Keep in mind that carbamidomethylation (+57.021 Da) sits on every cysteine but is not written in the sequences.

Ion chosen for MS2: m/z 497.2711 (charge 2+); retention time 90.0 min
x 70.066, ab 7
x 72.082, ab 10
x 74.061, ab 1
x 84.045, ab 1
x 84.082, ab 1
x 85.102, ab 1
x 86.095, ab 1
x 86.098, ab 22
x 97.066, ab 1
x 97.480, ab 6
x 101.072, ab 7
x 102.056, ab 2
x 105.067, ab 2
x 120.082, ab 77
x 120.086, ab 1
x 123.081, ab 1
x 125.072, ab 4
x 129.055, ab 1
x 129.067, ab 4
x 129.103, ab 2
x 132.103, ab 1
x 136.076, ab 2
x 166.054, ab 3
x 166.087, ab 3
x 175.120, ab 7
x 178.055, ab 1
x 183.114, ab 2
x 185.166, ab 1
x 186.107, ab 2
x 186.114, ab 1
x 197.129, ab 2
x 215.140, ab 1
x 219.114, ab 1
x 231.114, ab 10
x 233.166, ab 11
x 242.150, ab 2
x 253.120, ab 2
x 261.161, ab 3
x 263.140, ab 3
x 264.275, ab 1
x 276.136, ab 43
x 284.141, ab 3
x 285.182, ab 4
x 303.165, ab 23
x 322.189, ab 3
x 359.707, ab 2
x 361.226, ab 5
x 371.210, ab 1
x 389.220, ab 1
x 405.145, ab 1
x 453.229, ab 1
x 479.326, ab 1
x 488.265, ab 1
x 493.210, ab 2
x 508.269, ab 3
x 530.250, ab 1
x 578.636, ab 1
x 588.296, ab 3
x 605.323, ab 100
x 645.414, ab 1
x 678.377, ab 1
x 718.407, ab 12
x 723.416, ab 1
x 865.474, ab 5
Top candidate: GAFLPWFR - high, 99%
Modified residues: none
Monoisotopic mass: 992.5232 Da
Matched intensity: 79%
Bonds covered: 6 of 7
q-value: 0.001
Observed mass: 992.528 Da
Peptide ends: one end was not made by the enzyme
Residues whose order the peaks leave open: G1-A2
Peak identities:
175.120  y1
322.189  y2
508.269  y3
605.323  y4
303.165  y4^2+
718.407  y5
359.707  y5^2+
865.474  y6
129.067  b2
276.136  b3
389.220  b4
588.296  y4-NH3
371.210  b4-H2O
101.072  a2
361.226  a4
488.265  prec-H2O^2+
219.114  internal AF
233.166  internal FL-CO
261.161  internal FL
284.141  internal PW
70.066  imm(P)
86.098  imm(L/I)
120.082  imm(F)

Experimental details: Experimental condition: organism: Montipora capitata; material: skeletal matrix; treatment: non-bleached. Digestion: trypsin. Fragmentation: HCD; instrument: Q Exactive.